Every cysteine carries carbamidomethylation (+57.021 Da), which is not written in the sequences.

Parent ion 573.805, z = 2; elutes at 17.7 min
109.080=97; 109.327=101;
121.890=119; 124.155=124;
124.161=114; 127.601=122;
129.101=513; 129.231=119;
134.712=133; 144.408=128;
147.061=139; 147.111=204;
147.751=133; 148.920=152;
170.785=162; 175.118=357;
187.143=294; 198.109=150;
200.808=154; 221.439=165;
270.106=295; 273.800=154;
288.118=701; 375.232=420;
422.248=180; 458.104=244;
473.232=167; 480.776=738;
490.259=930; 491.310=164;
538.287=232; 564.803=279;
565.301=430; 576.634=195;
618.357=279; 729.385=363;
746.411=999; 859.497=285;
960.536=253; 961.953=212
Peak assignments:
- y1+, 175.118
- b3-H2O+, 270.106
- b3+, 288.118
- y3+, 375.232
- y4-NH3+, 473.232
- y8++, 480.776
- y4+, 490.259
- y9++, 538.287
- parent-H2O++, 564.803
- y5+, 618.357
- y6-NH3+, 729.385
- y6+, 746.411
- y7+, 859.497
- y8+, 960.536
Candidates:
* ADTIQKN(+0.98)VTR | 98%
Modified residues: deamidation on N7 | Matched intensity: 57% | From protein: Acyl-CoA dehydrogenase domain protein (Fjoh_4756, A5FAM0) | Protein positions: 2-11 | Neutral mass: 1145.595 Da | Order not fixed by the main ion series: V8-T9

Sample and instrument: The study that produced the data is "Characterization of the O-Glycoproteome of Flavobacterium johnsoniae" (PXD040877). Biological source: Flavobacterium johnsoniae UW101. Conditions of this sample: strain: UW101; material: soluble fraction; extract: SDS-PAGE gel bands, trypsin digest. Proteins were digested with trypsin. Instrument of acquisition: Orbitrap Fusion Lumos.